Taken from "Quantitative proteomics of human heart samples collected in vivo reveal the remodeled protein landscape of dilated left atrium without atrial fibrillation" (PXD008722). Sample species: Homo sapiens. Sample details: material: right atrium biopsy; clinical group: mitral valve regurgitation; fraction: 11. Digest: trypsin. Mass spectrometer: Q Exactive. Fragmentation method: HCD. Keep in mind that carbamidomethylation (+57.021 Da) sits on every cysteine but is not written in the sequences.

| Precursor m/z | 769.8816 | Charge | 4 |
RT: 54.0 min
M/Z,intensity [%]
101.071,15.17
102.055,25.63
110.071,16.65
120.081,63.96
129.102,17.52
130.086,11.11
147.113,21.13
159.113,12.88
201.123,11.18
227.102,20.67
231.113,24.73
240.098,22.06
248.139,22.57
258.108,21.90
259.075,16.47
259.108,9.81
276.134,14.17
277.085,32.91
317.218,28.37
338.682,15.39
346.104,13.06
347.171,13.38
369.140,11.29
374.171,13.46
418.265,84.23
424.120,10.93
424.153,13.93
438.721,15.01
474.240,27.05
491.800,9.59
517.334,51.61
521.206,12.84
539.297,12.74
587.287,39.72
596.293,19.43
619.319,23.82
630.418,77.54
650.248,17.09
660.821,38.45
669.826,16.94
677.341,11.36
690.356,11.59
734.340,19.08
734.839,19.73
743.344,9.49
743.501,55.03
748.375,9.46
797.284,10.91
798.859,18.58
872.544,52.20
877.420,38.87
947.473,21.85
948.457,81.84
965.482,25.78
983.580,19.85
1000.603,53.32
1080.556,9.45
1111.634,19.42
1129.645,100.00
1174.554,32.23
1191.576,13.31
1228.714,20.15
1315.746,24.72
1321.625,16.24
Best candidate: QFAPIHAEAPEFM[Oxidation]EM[Oxidation]SVEQEILVTGIK
Posterior probability: 0.99
Modified residues: oxidation on M13 and oxidation on M15 | Calculated mass: 3075.4933 Da | Error: +1.3 ppm | Intensity explained: 96% | Protein match: ATP synthase F(1) complex subunit beta, mitochondrial (ATP5F1B, P06576) | Position in protein: 162-188 | Species: Homo sapiens | Observed mass: 3075.497 Da | Residues the ladder does not order: Q1-F2, P4-A9, P10-E11, E14-M15, G25-I26
Fragment matches: 101.07 = a1 | 102.06 = E immonium | 110.07 = H immonium | 120.08 = F immonium | 129.10 = y1-H2O | 130.09 = y1-NH3 | 147.11 = y1 | 159.11 = y3^2+ | 201.12 = y4-NH3^2+ | 227.10 = internal PE | 240.10 = internal EQ-H2O | 248.14 = a2 | 258.11 = internal EQ | 259.08 = internal M[Oxidation]E-H2O | 259.11 = b2-NH3 | 276.13 = b2 | 277.09 = internal M[Oxidation]E | 317.22 = y3 | 338.68 = b6-H2O^2+ | 347.17 = b3 | 374.17 = internal PEF | 418.27 = y4 | 424.12 = internal M[Oxidation]EM[Oxidation] | 424.15 = internal EFM[Oxidation] | 438.72 = b8-H2O^2+ | 474.24 = b9-H2O^2+ | 491.80 = y9-H2O^2+ | 517.33 = y5 | 521.21 = internal PEFM[Oxidation] | 539.30 = b5-H2O | 587.29 = b11-H2O^2+ | 596.29 = b11^2+ | 619.32 = internal PIHAEA | 630.42 = y6 | 650.25 = internal PEFM[Oxidation]E | 660.82 = b12-H2O^2+ | 669.83 = b12^2+ | 677.34 = b6-NH3 | 734.34 = b13-H2O^2+ | 734.84 = b13-H2O^2+ 13C | 743.34 = b13^2+ | 743.50 = y7 | 748.38 = b7-NH3 | 797.28 = internal PEFM[Oxidation]EM[Oxidation] | 798.86 = b14-H2O^2+ | 872.54 = y8 | 877.42 = b8-NH3 | 947.47 = b9-H2O | 948.46 = b9-NH3 | 965.48 = b9 | 983.58 = y9-NH3 | 1000.60 = y9 | 1111.63 = y10-H2O | 1129.65 = y10 | 1174.55 = b11-NH3 | 1191.58 = b11 | 1228.71 = y11 | 1315.75 = y12 | 1321.63 = b12-NH3